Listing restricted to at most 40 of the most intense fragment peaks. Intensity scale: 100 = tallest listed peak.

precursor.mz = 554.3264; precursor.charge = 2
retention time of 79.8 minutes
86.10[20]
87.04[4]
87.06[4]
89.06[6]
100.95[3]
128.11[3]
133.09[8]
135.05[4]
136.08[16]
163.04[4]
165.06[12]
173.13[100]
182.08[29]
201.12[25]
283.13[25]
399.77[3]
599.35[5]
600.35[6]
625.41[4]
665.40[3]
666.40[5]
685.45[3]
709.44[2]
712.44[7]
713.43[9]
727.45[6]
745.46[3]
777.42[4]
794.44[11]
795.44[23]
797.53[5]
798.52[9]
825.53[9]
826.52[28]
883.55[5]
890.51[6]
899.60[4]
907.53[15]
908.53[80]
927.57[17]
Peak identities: 182.08: y1; 283.13: y2; 665.40: y5; 794.44: y6; 907.53: y7; 201.12: b2; 599.35: b5; 712.44: b6; 825.53: b7; 777.42: y6-NH3; 173.13: a2; 797.53: a7; 86.10: immonium L/I; 136.08: immonium Y
Likeliest peptide: SLLERLLTY
Confidence in the match: 99%
Next best: nothing close
Modifications: none
Molecular formula: C51H86N12O15
Calculated mass: 1106.6336 Da
Precursor mass error: +4.2 ppm
Share of listed intensity explained: 51%
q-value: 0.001
Organism: Homo sapiens
Observed mass: 1106.638 Da

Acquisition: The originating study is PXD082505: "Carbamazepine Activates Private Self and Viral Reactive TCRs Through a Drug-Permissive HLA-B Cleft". The sample analysed here came from Homo sapiens. Sample conditions: strain: 721.221 B-lymphoblastoid cell line (monoallelic HLA); material: cells; genotype: HLA-B*15:02; treatment: no drug; extract: HLA class I-bound peptides (W6/32 immunoprecipitation, acid elution). The peptides were measured without protease digestion. Measured on Orbitrap Fusion (HCD).